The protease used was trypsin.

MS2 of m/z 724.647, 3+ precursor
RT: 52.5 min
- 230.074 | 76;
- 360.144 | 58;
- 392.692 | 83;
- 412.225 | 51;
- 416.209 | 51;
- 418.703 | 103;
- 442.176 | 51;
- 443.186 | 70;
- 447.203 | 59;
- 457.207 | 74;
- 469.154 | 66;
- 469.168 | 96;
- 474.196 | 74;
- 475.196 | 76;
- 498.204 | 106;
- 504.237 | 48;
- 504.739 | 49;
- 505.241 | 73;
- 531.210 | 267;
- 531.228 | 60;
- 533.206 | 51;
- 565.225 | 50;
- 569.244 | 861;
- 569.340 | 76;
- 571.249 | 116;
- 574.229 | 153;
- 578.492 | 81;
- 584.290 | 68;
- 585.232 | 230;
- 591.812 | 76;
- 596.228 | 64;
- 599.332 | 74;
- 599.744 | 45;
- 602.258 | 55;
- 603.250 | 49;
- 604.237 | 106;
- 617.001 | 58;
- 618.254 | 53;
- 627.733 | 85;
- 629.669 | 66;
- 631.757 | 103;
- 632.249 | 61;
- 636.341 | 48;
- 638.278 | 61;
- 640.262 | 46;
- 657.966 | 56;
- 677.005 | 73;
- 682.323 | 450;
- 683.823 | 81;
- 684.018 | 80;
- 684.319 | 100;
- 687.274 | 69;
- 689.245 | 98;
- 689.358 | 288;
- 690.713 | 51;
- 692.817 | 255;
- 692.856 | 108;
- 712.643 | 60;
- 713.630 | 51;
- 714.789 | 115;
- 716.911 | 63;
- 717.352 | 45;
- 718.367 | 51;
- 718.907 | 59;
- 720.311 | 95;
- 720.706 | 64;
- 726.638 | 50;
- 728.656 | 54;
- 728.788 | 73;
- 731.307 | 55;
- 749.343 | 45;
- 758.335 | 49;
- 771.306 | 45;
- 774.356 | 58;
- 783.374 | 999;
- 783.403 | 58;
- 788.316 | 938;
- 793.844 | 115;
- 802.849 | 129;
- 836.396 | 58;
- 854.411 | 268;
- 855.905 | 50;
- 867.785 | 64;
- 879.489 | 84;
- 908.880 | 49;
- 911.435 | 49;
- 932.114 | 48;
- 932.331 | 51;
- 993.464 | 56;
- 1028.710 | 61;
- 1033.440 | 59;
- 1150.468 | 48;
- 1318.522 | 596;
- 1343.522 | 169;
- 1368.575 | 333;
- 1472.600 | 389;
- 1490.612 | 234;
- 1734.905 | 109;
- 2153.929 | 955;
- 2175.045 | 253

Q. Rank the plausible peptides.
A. DDTHYGVPFDNGATIAC(+57.02)YR
How sure: 99%

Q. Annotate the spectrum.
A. int DN 230.074; y7-H2O(2+) 418.703; b8(2+) 443.186; b4 469.168; int PFDN 474.196; y3 498.204; y9-H2O(2+) 504.237; y9-H2O(2+) isotope 504.739; b10-H2O(2+) 565.225; y4 569.244; b10(2+) 574.229; y5 682.323; b6 689.245; y12(2+) 692.817; y6 783.374; b7 788.316; b15-NH3(2+) 793.844; y7-H2O 836.396; y7 854.411; b17-H2O(2+) 908.880; y8 911.435; b12 1318.522; b14-H2O 1472.600; b14 1490.612

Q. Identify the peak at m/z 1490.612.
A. The ion at m/z 1490.612 is b14, corresponding to the first 14 residues (DDTHYGVPFDNGAT), charge 1+.